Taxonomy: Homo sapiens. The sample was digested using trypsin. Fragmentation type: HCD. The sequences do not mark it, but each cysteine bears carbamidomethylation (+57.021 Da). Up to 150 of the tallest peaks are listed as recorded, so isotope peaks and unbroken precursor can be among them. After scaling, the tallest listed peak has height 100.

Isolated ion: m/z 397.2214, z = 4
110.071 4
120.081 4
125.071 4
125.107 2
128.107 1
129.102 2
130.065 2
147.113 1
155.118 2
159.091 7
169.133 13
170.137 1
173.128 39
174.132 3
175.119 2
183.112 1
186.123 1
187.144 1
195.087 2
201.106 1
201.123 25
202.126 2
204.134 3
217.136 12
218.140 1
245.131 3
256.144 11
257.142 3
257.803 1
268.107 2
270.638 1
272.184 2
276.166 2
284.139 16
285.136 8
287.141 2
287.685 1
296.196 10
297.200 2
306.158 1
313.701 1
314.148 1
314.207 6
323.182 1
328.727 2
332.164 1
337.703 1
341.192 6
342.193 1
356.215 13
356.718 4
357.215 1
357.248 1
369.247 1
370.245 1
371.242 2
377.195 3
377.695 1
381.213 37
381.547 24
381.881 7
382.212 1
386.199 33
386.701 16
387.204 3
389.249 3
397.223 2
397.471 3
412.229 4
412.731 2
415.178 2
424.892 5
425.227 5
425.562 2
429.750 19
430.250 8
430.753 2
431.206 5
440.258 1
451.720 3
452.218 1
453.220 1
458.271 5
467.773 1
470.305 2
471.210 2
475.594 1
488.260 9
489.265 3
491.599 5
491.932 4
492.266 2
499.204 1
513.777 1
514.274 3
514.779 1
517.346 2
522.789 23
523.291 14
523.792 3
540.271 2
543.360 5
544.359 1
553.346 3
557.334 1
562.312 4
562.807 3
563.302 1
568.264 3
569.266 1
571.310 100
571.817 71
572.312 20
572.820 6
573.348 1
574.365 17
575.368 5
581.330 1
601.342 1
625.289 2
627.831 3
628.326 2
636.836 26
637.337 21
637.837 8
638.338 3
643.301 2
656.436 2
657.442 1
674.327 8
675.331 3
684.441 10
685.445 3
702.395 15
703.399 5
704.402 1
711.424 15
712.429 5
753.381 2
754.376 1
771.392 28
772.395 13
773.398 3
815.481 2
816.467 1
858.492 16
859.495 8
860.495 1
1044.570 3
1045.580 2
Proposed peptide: LSLMPWFHGKITR
Probability: 99%
Chemical formula: C75H116N20O16S | Precursor mass error: -2.1 ppm | Matched intensity: 70% | Backbone bonds with an ion: 12 of 12 | Species: Homo sapiens
Explained peaks: 110.071 -> H immonium; 120.081 -> F immonium; 159.091 -> W immonium; 173.128 -> a2; 174.132 -> a2 isotope; 175.119 -> y1; 183.112 -> b2-18; 186.123 -> y3-18^2; 195.087 -> internal HG; 201.123 -> b2; 202.126 -> b2 isotope; 217.136 -> internal LM-28; 218.140 -> internal LM-28 isotope; 245.131 -> internal LM; 256.144 -> internal PW-28; 276.166 -> y2; 284.139 -> internal PW; 285.136 -> internal FH; 287.685 -> y5^2; 296.196 -> b3-18; 297.200 -> b3-18 isotope; 314.207 -> b3; 323.182 -> internal HGK; 332.164 -> internal SLM; 356.215 -> y6^2; 356.718 -> y6^2 isotope; 371.242 -> y3-18; 381.213 -> y9^3; 381.547 -> y9^3 isotope; 381.881 -> y9^3 2nd isotope; 382.212 -> y9^3 3rd isotope; 389.249 -> y3; 397.223 -> parent^4; 397.471 -> parent^4 isotope; 415.178 -> internal MPW; 424.892 -> y10^3; 425.227 -> y10^3 isotope; 425.562 -> y10^3 2nd isotope; 429.750 -> y7^2; 430.250 -> y7^2 isotope; 430.753 -> y7^2 2nd isotope; 431.206 -> internal PWF; 471.210 -> internal WFH; 491.599 -> y12^3; 491.932 -> y12^3 isotope; 492.266 -> y12^3 2nd isotope; 514.274 -> y8-17^2; 514.779 -> y8-17^2 isotope; 517.346 -> y4; 522.789 -> y8^2; 523.291 -> y8^2 isotope; 523.792 -> y8^2 2nd isotope; 557.334 -> y5-17; 562.312 -> y9-18^2; 562.807 -> y9-17^2; 568.264 -> internal PWFH; 569.266 -> internal PWFH isotope; 571.310 -> y9^2; 571.817 -> y9^2 isotope; 574.365 -> y5; 575.368 -> y5 isotope; 625.289 -> internal PWFHG; 627.831 -> y10-18^2; 636.836 -> y10^2; 637.337 -> y10^2 isotope; 637.837 -> y10^2 2nd isotope; 638.338 -> y10^2 3rd isotope; 711.424 -> y6; 712.429 -> y6 isotope; 753.381 -> internal PWFHGK; 858.492 -> y7; 859.495 -> y7 isotope; 860.495 -> y7 2nd isotope; 1044.570 -> y8; 1045.580 -> y8 isotope